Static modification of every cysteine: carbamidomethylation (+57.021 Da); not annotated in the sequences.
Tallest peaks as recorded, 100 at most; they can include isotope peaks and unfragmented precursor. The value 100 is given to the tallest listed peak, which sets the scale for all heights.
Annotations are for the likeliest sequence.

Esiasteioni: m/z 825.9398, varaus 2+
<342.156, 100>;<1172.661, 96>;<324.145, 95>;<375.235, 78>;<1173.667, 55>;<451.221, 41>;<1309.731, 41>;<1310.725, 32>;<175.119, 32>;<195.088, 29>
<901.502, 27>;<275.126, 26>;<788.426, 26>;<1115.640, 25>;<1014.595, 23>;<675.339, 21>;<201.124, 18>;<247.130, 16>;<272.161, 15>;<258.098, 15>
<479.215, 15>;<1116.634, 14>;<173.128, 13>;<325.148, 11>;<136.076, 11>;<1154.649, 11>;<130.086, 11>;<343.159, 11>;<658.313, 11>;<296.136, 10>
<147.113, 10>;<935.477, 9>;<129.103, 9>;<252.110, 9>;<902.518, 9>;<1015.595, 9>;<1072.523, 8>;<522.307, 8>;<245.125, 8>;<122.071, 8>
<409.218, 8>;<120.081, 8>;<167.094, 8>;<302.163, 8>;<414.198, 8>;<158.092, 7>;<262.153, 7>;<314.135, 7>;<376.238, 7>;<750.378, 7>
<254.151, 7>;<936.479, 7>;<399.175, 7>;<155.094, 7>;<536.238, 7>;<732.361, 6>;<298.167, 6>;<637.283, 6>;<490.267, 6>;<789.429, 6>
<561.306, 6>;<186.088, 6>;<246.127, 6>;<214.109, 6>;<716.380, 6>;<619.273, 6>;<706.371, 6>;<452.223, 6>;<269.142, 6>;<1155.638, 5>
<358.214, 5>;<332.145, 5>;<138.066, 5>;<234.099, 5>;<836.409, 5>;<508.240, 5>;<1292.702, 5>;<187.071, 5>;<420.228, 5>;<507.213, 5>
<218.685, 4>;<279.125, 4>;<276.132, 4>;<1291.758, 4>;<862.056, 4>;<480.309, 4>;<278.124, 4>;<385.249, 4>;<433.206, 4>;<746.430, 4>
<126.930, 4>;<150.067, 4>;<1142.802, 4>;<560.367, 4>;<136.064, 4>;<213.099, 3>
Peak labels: 342.16 (b3), 1172.66 (y11), 324.15 (b3-H2O), 375.24 (y3), 1173.67 (y11 isotope), 451.22 (a4), 1309.73 (y12), 1310.73 (y12 isotope), 175.12 (y1), 195.09 (int(HG)), 901.50 (y8), 275.13 (int(HH)), 788.43 (y7), 1115.64 (y10), 1014.60 (y9), 675.34 (y6), 201.12 (int(LS)), 247.13 (int(HH-CO)), 272.16 (int(GTL)), 479.22 (b4), 1116.63 (y10 isotope), 173.13 (int(LS-CO)), 325.15 (b3-H2O isotope), 1154.65 (y11-H2O), 343.16 (b3 isotope), 658.31 (y6-NH3), 296.14 (int(HGT)), 1015.60 (y9 isotope), 245.13 (y2-NH3), 409.22 (int(HGTL)), 120.08 (Imm-F), 167.09 (int(HG-CO)), 414.20 (int(INAD)), 158.09 (y1-NH3), 262.15 (y2), 376.24 (y3 isotope), 750.38 (b7), 254.15 (int(GTL-H2O)), 536.24 (b5), 732.36 (b7-H2O), 637.28 (b6), 490.27 (y4), 789.43 (y7 isotope), 561.31 (y5), 186.09 (int(NA)), 619.27 (b6-H2O), 452.22 (a4 isotope), 1155.64 (y11-NH3), 358.21 (y3-NH3), 332.15 (int(HHG)), 508.24 (a5), 1292.70 (y12-NH3), 187.07 (int(AD)), 276.13 (int(HH) isotope), 278.12 (int(HGT-H2O))
Match: GFHHGTLLINADLSR (near certain, 99%)
Modifications: none; Theoretical neutral mass: 1649.8638 Da; Precursor mass error: +0.8 ppm; Share of listed intensity explained: 81%; Taxon: Proteus mirabilis; Measured neutral mass: 1649.865 Da; Residues whose order the peaks leave open: G1-H3

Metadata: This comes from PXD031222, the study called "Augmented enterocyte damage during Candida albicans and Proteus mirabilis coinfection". Organisms in this study: Candida albicans and Proteus mirabilis HI4320. Conditions of this sample: strain: HI4320; medium: KBM cell culture medium; treatment: none (unconditioned medium); time: 5 h. The proteins underwent trypsin digestion. Instrument | Q Exactive HF.